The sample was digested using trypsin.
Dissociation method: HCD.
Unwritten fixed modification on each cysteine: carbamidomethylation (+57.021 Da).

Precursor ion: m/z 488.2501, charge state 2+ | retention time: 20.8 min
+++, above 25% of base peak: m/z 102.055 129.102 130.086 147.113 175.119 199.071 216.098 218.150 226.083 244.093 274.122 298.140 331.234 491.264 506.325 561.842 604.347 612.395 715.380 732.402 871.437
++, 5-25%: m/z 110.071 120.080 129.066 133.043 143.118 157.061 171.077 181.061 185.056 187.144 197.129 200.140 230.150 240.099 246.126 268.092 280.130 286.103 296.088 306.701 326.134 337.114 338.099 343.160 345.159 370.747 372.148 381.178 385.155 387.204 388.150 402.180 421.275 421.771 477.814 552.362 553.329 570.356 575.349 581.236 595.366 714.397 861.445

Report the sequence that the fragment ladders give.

Precursor (2+) at m/z 488.2501: neutral mass 974.486 Da.

The y series is read from the C-terminus and starts from water plus a proton (19.018):
y1 147.113: +128.095 = K
y2 218.150: +71.037 = A
y3 331.234: +113.084 = L/I
y4 491.264: +160.030 = C(+57.02)
y5 604.347: +113.083 = L/I
y6 732.402: +128.055 = Q
y7 861.445: +129.043 = E
Last y ion to MH+: 114.05 = N

b series from the N-terminal end, starting value H+ (1.007):
b2 244.093: +243.086 = a mass that would fit D + Q, or E + N, or G + W
b3 372.148: +128.055 = Q

Spectrum assigned to NEQICLAK (calc. 974.486 Da). These steps cannot tell L from I.

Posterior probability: 99%
Annotation:
102.055  imm(E)
129.102  y1-H2O
130.086  y1-NH3
133.043  imm(C(cam))
147.113  y1
200.140  y2-H2O
216.098  a2
218.150  y2
226.083  b2-H2O
244.093  b2
331.234  y3
345.159  internal CLA
372.148  b3
387.204  internal ICL
402.180  internal QIC
491.264  y4
604.347  y5
715.380  y6-NH3
732.402  y6
861.445  y7